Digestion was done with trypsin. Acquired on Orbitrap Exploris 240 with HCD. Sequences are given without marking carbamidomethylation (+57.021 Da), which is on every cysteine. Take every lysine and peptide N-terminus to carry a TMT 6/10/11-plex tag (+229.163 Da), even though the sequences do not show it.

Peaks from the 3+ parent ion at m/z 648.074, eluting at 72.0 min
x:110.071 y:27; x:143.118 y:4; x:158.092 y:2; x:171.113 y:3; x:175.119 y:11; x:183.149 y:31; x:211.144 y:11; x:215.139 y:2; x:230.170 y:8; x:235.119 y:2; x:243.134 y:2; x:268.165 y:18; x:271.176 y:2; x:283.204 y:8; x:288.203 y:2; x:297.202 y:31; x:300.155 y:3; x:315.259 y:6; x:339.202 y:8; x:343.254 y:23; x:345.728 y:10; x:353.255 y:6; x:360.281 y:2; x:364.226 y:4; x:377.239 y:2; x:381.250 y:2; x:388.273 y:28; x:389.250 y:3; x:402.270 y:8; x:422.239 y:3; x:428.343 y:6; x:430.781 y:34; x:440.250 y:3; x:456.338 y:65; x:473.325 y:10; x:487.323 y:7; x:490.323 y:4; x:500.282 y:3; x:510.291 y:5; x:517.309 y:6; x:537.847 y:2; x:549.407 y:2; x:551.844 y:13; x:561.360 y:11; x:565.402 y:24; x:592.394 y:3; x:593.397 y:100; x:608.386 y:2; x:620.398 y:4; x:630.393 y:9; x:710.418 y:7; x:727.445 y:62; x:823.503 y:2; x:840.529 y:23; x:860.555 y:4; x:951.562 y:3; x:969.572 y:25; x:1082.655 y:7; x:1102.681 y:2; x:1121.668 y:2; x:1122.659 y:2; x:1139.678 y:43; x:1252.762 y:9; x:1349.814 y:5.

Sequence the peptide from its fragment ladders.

The neutral mass calculated from the precursor m/z 648.074 and charge 3+ is 1941.200 Da.

Beginning at water plus a proton (19.018), read the y ions from the C-terminus:
y1 175.119: +156.101 = R
y2 288.203: +113.084 = L/I
y3 389.250: +101.047 = T
y4 517.309: +128.059 = Q
y5 630.393: +113.084 = L/I
y6 727.445: +97.052 = P
y7 840.529: +113.084 = L/I
y8 969.572: +129.043 = E
y9 1082.655: +113.083 = L/I
y10 1139.678: +57.023 = G
y11 1252.762: +113.084 = L/I
y12 1349.814: +97.052 = P
Whole peptide (MH+) minus the last y ion: 592.39 = residues left unassigned

b ladder (N-terminus first), start = proton (1.007):
b1 343.254: +342.247 = L/I with the terminal +229.16
b2 456.338: +113.084 = L/I
b3 593.397: +137.059 = H
b? 860.555: +267.158 = residues left unassigned
b? 1102.681: +242.126 = a mass that would fit E + L/I

The peptide LLHPLGIELPLQTLR is the match, with a theoretical mass of 1941.198 Da. The mass differences alone cannot distinguish L from I.

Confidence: high, 99%
Identified fragments:
mz,ion
593.40,b3
456.34,b2
727.45,y6
1139.68,y10
430.78,b6++
297.20,b3++
183.15,int(PL-CO)
110.07,Imm-H
969.57,y8
565.40,a3
840.53,y7
343.25,b1
268.17,int(PLG)
551.84,b8++
175.12,y1
211.14,int(PL)
345.73,b4++
630.39,y5
1252.76,y11
339.20,int(PLQ)
230.17,tag ion
402.27,b5++
1082.66,y9
710.42,y6-NH3
487.32,b7++
517.31,y4
428.34,a2
315.26,a1
1349.81,y12
510.29,int(PLGIE)
143.12,int(LG-CO)
860.56,b6
364.23,y6++
440.25,int(PLQT)
951.56,y8-H2O
389.25,y3
300.16,int(GIE)
500.28,y4-NH3
171.11,int(LG)
381.25,int(PLGI)
243.13,int(IE)
1102.68,b8
235.12,int(HP)
608.39,b9++
823.50,y7-NH3
1122.66,y10-NH3
288.20,y2
1121.67,y10-H2O
215.14,int(TL)
271.18,y2-NH3
158.09,y1-NH3